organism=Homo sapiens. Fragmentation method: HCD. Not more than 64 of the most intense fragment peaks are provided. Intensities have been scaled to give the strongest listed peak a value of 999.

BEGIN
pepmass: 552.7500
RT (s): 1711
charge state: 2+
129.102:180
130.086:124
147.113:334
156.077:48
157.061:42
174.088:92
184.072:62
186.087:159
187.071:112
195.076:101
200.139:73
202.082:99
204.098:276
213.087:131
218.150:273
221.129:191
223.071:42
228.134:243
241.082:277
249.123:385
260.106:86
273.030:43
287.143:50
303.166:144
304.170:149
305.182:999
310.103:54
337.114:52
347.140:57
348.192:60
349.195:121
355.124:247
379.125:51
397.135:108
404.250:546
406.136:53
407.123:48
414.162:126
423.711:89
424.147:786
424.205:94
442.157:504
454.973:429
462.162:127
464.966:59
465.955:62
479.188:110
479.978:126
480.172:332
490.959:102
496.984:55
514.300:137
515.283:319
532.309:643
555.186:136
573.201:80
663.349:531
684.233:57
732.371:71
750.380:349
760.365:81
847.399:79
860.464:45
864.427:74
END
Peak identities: y1-H2O = 129.102 | y1-NH3 = 130.086 | y1 = 147.113 | int NS-CO = 174.088 | int NS-H2O = 184.072 | y2-H2O = 200.139 | int NS = 202.082 | a2 = 213.087 | y2 = 218.150 | b2-H2O = 223.071 | int QV = 228.134 | b2 = 241.082 | int MQ = 260.106 | y3 = 305.182 | b3-H2O = 337.114 | int SMQ = 347.140 | b3 = 355.124 | y4 = 404.250 | a4 = 414.162 | y8-H2O^2 = 423.711 | b4-H2O = 424.147 | y8-NH3^2 = 424.205 | b4 = 442.157 | int ENSM = 462.162 | y5-H2O = 514.300 | y5-NH3 = 515.283 | y5 = 532.309 | b5-H2O = 555.186 | b5 = 573.201 | y6 = 663.349 | b6-NH3 = 684.233 | y7-H2O = 732.371 | y7 = 750.380 | y8-NH3 = 847.399 | y8 = 864.427
Best hit: [Gln->pyro-Glu]-QENSMQVSAK
Probability: 99%
Chemical formula: C44H73N13O18S
Monoisotopic mass: 1103.4917 Da
Precursor mass error: -5.7 ppm
Bond coverage: 8 of 9
Source protein: Glypican-6 (GPC6, Q9Y625)
Position in protein: 327-336
Residues the ladder does not order: Q1-E2